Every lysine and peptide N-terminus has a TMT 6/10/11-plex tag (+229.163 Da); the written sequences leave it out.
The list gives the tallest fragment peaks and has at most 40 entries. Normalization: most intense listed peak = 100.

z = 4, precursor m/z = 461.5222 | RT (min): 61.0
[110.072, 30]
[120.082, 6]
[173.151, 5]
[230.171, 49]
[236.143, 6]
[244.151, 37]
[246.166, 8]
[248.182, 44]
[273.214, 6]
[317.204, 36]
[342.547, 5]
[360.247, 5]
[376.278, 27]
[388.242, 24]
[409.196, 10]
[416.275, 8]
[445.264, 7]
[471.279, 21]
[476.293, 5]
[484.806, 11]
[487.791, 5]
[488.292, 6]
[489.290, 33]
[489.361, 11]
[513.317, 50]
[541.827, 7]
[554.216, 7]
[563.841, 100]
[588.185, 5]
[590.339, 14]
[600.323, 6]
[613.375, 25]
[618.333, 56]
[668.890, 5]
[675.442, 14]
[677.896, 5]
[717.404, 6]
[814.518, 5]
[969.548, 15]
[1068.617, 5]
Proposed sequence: SATEVTGHRWLK
Est. probability: 99%
Modified residues: only the fixed ones; Chemical formula: C77[13C]8H137N21[15N]2O22; Monoisotopic mass: 1842.0518 Da; Error: +4.3 ppm; Backbone bonds with an ion: 11 of 11; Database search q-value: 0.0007; From protein: Basigin (BSG, P35613); Residues: 162-173; Organism: Homo sapiens; Precursor neutral mass: 1842.060 Da; Cleavage: one end was not made by the enzyme; Stretches of unproven order: none
Fragment matches:
110.072  Imm-H
230.171  tag ion
317.204  b1
342.547  y6^3+
360.247  a2
376.278  y1
388.242  b2
416.275  y4^2+
471.279  b3-H2O
476.293  y5-NH3^2+
484.806  y5^2+
489.290  b3
489.361  y2
513.317  y6^2+
563.841  y7^2+
590.339  a4
600.323  b4-H2O
613.375  y8^2+
618.333  b4
668.890  y9-H2O^2+
675.442  y3
677.896  y9^2+
717.404  b5
814.518  y4-NH3

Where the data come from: Sample organism: Homo sapiens. Recorded for this sample: strain: SK-MEL-28; material: melanoma cells. The digest was prepared with trypsin. For these measurements the instrument was Orbitrap Exploris 480 and fragmentation was done by HCD.